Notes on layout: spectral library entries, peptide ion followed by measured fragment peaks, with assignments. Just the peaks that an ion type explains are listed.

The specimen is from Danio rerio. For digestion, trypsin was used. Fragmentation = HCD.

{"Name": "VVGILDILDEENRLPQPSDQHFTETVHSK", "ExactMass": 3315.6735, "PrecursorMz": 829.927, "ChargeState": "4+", "peakList": [[229.119, 260, "int LD"], [234.145, 281, "y2"], [256.166, 999, "b3"], [270.182, 154, "int VGI"], [284.196, 140, "int GIL"], [341.255, 369, "a4"], [342.203, 234, "int ILD"], [353.194, 83, "y3-H2O"], [369.250, 213, "b4"], [371.205, 351, "y3"], [383.266, 106, "int VGIL"], [399.224, 384, "int GILD"], [543.274, 187, "y9(2+)"], [571.319, 98, "y5"], [598.303, 102, "y10-H2O(2+)"], [598.793, 109, "y10-NH3(2+)"], [756.859, 462, "y13(2+)"], [793.717, 77, "y20(3+)"], [801.413, 186, "y7"], [832.060, 123, "y21(3+)"], [832.392, 231, "y21(3+) 13C"], [869.415, 198, "y15(2+)"], [907.448, 128, "y23(3+)"], [907.783, 268, "y23(3+) 13C"], [945.790, 324, "y24(3+)"], [948.480, 292, "y8"], [983.489, 368, "y25(3+)"], [1040.185, 167, "y27(3+)"], [1040.521, 401, "y27(3+) 13C"], [1061.029, 139, "y18(2+)"], [1085.542, 160, "y9"], [1117.034, 74, "y19-NH3(2+)"], [1181.568, 116, "y20-NH3(2+)"], [1190.076, 148, "y20(2+)"], [1196.571, 88, "y10-NH3"], [1213.605, 104, "y10"], [1238.584, 79, "y21-H2O(2+)"], [1247.585, 388, "y21(2+)"], [1295.618, 99, "y22-NH3(2+)"], [1304.128, 355, "y22(2+)"], [1360.671, 116, "y23(2+)"], [1418.187, 197, "y24(2+)"], [1512.710, 343, "y13"], [1737.836, 85, "y15"]]}
Est. probability: 99%

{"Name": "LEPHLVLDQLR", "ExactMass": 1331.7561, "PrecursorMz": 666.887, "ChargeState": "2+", "peakList": [[175.119, 279, "y1"], [215.140, 174, "a2"], [243.134, 115, "b2"], [348.204, 121, "int PHL"], [416.262, 217, "y3"], [497.297, 576, "y8(2+)"], [531.289, 107, "y4"], [545.823, 741, "y9(2+)"], [601.340, 101, "y10-H2O(2+)"], [644.374, 297, "y5"], [743.443, 744, "y6"], [856.527, 999, "y7"], [993.584, 237, "y8"], [1090.640, 328, "y9"]]}
Est. probability: 99%

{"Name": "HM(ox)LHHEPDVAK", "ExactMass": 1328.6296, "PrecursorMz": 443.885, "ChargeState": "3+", "peakList": [[147.113, 999, "y1"], [218.151, 508, "y2"], [221.104, 322, "b2-CH4SO"], [285.103, 264, "b2"], [312.157, 373, "int PDV"], [317.219, 389, "y3"], [334.190, 142, "b3-CH4SO"], [336.656, 310, "b5(2+)"], [383.192, 122, "int PDVA"], [388.207, 116, "int LHH"], [398.206, 261, "y7(2+)"], [401.178, 707, "b6(2+)"], [422.552, 177, "parent-CH4SO(3+)"], [422.887, 183, "parent-CH4SO(3+) 13C"], [432.245, 141, "y4"], [471.248, 342, "b4-CH4SO"], [479.191, 146, "int HEPD"], [507.215, 915, "b8(2+)"], [529.300, 677, "y5"], [535.246, 463, "b4"], [608.309, 126, "b5-CH4SO"], [640.335, 263, "y6-H2O"], [658.342, 177, "y6"], [737.351, 182, "b6-CH4SO"], [801.351, 245, "b6"]]}
Est. probability: 99%

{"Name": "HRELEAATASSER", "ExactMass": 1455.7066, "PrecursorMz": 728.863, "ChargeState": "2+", "peakList": [[175.120, 540, "y1"], [277.141, 316, "b2-NH3"], [294.168, 210, "b2"], [304.162, 60, "y2"], [374.168, 86, "y3-NH3"], [423.213, 58, "b3"], [454.735, 69, "b8(2+)"], [478.228, 50, "y4"], [490.252, 76, "b9(2+)"], [524.764, 78, "b10-H2O(2+)"], [533.769, 59, "b10(2+)"], [536.298, 66, "b4"], [637.339, 38, "a5"], [650.311, 93, "y6"], [660.335, 123, "y12(2+)"], [665.336, 260, "b5"], [719.858, 528, "parent-H2O(2+)"], [720.351, 999, "parent-NH3(2+)"], [736.379, 79, "b6"], [779.422, 47, "a7"], [792.387, 316, "y8"], [807.410, 93, "b7"], [908.459, 62, "b8"], [921.426, 133, "y9"], [951.503, 60, "a9"], [979.495, 88, "b9"], [1034.516, 144, "y10"], [1066.530, 85, "b10"], [1145.547, 127, "y11-H2O"], [1163.557, 736, "y11"], [1254.612, 151, "a12"], [1282.604, 372, "b12"], [1302.630, 99, "y12-NH3"]]}
Est. probability: 99%

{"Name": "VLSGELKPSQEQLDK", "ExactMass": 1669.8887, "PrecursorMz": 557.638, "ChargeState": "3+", "peakList": [[173.129, 31, "int LS-CO"], [185.165, 821, "a2"], [187.072, 35, "int GE"], [201.124, 44, "int LS"], [213.160, 226, "b2"], [215.140, 22, "int EL-CO"], [242.187, 168, "int LK"], [243.135, 44, "int EL"], [244.130, 25, "y2-H2O"], [262.140, 118, "y2"], [274.104, 508, "int SGE"], [300.156, 22, "int GEL"], [313.151, 23, "int PSQ"], [375.224, 55, "y3"], [387.188, 137, "int LSGE"], [442.194, 38, "int PSQE"], [472.738, 54, "y8(2+)"], [485.272, 25, "y4-H2O"], [486.256, 25, "b5"], [503.282, 59, "y4"], [536.787, 58, "y9(2+)"], [593.330, 38, "y10(2+)"], [632.327, 43, "y5"], [683.336, 56, "int PSQEQL"], [686.363, 52, "y12(2+)"], [720.870, 19, "y13-H2O(2+)"], [721.369, 30, "y13-NH3(2+)"], [729.877, 317, "y13(2+)"], [760.385, 30, "y6"], [777.414, 24, "y14-H2O(2+)"], [786.420, 82, "y14(2+)"], [847.417, 58, "y7"], [926.457, 46, "y8-H2O"], [944.470, 999, "y8"], [1072.565, 116, "y9"], [1185.652, 27, "y10"]]}
Est. probability: 99%